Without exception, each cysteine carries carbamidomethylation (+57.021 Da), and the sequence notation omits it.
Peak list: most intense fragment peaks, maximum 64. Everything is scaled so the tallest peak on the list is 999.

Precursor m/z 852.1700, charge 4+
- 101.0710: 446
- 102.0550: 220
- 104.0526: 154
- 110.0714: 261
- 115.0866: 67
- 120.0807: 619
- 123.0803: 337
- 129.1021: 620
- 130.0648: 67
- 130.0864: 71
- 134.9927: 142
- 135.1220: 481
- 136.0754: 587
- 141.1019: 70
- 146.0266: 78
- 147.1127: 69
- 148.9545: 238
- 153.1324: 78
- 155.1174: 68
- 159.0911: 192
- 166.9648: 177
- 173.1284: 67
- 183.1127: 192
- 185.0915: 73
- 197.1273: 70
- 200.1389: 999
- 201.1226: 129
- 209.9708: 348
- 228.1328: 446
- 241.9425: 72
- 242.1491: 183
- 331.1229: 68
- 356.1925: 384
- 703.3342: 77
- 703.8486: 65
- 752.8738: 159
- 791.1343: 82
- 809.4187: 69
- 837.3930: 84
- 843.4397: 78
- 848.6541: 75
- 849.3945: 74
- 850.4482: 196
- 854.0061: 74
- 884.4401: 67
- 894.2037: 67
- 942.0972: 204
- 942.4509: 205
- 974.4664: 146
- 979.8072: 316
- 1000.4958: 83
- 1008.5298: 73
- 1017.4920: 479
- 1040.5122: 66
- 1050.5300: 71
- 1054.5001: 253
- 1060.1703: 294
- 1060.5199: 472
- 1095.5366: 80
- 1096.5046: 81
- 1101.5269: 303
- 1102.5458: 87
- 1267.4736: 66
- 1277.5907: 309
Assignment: NLQLLMDRVDEMSQDIVKYNTYMRNTSK
Confidence in the match: good
Monoisotopic mass: 3404.6527 Da; Bonds covered: 12 of 27; Source protein: Eukaryotic translation initiation factor 3 subunit H (EIF3H, O15372); Location: 242-269; Taxon: Homo sapiens; Order not shown by the fragments: N1-L2, M6-M12, S13-Q14, Y19-N20, T21-S27
Ion assignments:
- 101.0710: 446 (imm. Q)
- 102.0550: 220 (imm. E)
- 104.0526: 154 (imm. M)
- 110.0714: 261 (n/a)
- 115.0866: 67 (n/a)
- 120.0807: 619 (n/a)
- 123.0803: 337 (n/a)
- 129.1021: 620 (y_1-H2O)
- 130.0648: 67 (n/a)
- 130.0864: 71 (y_1-NH3)
- 134.9927: 142 (n/a)
- 135.1220: 481 (n/a)
- 136.0754: 587 (imm. Y)
- 141.1019: 70 (n/a)
- 146.0266: 78 (n/a)
- 147.1127: 69 (y_1)
- 148.9545: 238 (n/a)
- 153.1324: 78 (n/a)
- 155.1174: 68 (n/a)
- 159.0911: 192 (y_3-H2O++)
- 166.9648: 177 (n/a)
- 173.1284: 67 (n/a)
- 183.1127: 192 (n/a)
- 185.0915: 73 (n/a)
- 197.1273: 70 (n/a)
- 200.1389: 999 (a_2)
- 201.1226: 129 (n/a)
- 209.9708: 348 (n/a)
- 228.1328: 446 (b_2)
- 241.9425: 72 (n/a)
- 242.1491: 183 (int(LQ))
- 331.1229: 68 (int(SQD))
- 356.1925: 384 (b_3)
- 703.3342: 77 (y_11++)
- 703.8486: 65 (n/a)
- 752.8738: 159 (y_12++)
- 791.1343: 82 (n/a)
- 809.4187: 69 (y_13++)
- 837.3930: 84 (b_14++)
- 843.4397: 78 (n/a)
- 848.6541: 75 (n/a)
- 849.3945: 74 (n/a)
- 850.4482: 196 (n/a)
- 854.0061: 74 (n/a)
- 884.4401: 67 (n/a)
- 894.2037: 67 (n/a)
- 942.0972: 204 (y_23+++)
- 942.4509: 205 (b_16-H2O++)
- 974.4664: 146 (y_16++)
- 979.8072: 316 (y_24+++)
- 1000.4958: 83 (y_8)
- 1008.5298: 73 (n/a)
- 1017.4920: 479 (y_25+++)
- 1040.5122: 66 (n/a)
- 1050.5300: 71 (n/a)
- 1054.5001: 253 (n/a)
- 1060.1703: 294 (y_26+++)
- 1060.5199: 472 (n/a)
- 1095.5366: 80 (y_18-H2O++)
- 1096.5046: 81 (y_9-H2O)
- 1101.5269: 303 (n/a)
- 1102.5458: 87 (n/a)
- 1267.4736: 66 (n/a)
- 1277.5907: 309 (y_10)

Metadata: Sample: Homo sapiens. The digestion used trypsin. The method of fragmentation was HCD.